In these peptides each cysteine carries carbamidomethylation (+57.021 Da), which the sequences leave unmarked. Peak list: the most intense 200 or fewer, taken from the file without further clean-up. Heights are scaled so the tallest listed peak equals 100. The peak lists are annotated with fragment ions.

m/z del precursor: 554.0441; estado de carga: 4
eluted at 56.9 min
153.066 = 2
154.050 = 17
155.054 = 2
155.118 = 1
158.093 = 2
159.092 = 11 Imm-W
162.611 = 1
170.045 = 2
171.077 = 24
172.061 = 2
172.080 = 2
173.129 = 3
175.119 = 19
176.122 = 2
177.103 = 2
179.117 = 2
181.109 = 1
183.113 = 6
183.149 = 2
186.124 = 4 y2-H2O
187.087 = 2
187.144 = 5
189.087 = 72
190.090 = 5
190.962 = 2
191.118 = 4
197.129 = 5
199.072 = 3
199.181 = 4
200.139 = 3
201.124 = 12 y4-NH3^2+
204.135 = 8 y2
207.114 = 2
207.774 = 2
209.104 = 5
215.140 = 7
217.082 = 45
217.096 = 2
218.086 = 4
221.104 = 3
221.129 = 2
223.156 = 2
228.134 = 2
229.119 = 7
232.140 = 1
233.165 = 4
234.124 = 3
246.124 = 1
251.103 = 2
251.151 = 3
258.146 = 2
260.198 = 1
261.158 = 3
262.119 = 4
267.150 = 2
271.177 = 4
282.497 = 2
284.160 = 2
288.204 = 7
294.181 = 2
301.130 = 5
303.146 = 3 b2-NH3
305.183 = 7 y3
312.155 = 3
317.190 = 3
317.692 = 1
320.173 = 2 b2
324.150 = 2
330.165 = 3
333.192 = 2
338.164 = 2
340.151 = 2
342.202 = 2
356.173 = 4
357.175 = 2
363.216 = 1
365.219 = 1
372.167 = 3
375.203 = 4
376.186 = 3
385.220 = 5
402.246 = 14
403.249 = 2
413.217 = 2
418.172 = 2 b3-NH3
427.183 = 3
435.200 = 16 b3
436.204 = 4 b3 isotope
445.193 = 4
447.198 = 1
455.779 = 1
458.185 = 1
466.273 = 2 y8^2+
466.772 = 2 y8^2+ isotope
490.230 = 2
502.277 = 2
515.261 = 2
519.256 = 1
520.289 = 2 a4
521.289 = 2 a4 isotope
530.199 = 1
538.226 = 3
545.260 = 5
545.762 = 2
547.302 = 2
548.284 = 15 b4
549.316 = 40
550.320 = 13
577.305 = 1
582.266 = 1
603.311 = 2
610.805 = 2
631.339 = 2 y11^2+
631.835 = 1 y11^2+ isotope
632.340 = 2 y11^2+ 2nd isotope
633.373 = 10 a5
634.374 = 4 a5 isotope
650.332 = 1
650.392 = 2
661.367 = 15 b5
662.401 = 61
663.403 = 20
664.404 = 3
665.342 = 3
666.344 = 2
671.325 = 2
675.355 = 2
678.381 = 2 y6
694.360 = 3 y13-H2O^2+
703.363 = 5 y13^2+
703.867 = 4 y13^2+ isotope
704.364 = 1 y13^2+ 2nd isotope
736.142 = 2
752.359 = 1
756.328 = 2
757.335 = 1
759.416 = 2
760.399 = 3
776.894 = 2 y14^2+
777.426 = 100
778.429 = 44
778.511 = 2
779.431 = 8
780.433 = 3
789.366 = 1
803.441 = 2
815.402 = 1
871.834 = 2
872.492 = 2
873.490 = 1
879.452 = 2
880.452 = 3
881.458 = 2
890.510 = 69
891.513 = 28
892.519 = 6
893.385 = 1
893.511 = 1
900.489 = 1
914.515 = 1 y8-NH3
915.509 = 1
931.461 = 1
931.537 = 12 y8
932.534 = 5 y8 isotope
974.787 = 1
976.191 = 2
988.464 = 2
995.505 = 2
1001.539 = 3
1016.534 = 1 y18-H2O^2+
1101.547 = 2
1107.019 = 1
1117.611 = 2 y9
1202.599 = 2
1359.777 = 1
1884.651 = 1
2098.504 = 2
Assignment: YRDLLFGSGSWPRPYLTGK
Probability correct: 0.99
Modifications: none
Molecular formula: C104H153N27O27
Theoretical neutral mass: 2212.1429 Da
Precursor mass error: +2.0 ppm
Share of listed intensity explained: 16%
Bonds covered: 11 of 18
Protein's organism: Homo sapiens

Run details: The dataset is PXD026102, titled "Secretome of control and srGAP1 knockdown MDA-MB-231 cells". The sample was taken from Homo sapiens. Proteolysis was carried out with trypsin. MS/MS acquired on Q Exactive HF.